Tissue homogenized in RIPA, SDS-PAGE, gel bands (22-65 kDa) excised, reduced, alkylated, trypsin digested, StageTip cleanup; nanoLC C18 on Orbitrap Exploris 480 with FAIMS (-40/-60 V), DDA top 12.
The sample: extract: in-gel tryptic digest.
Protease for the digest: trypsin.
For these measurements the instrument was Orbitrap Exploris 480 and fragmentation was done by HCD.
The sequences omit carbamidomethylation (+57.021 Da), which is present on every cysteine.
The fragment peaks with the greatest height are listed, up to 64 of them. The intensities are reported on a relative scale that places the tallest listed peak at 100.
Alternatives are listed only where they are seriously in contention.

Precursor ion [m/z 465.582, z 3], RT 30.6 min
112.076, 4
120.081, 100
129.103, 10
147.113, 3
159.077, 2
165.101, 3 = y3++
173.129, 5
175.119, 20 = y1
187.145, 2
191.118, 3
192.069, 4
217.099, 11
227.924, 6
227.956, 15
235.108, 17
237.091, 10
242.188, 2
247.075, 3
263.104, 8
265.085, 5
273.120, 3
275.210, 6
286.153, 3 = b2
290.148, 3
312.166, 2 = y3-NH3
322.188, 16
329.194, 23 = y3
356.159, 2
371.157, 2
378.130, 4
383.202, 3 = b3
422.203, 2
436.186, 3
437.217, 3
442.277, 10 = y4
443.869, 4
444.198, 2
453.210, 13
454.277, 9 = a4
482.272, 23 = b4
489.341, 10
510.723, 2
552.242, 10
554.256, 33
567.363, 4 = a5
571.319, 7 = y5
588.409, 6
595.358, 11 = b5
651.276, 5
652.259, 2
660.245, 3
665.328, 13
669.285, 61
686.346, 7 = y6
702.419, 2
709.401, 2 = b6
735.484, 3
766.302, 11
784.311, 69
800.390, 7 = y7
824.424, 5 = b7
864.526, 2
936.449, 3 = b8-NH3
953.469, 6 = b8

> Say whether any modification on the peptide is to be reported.
Nope.

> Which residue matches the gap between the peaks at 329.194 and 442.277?
The match is leucine or isoleucine (L/I): gap 113.083, residue mass 113.084.

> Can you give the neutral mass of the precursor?
1393.724 Da [(m/z − 1.00728) × 3].

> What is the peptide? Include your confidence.
REPVLNDELPGR
Confidence: 0.90
Not ruled out: nothing close

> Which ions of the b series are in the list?
b2, b3, b4, b5, b6, b7 and b8.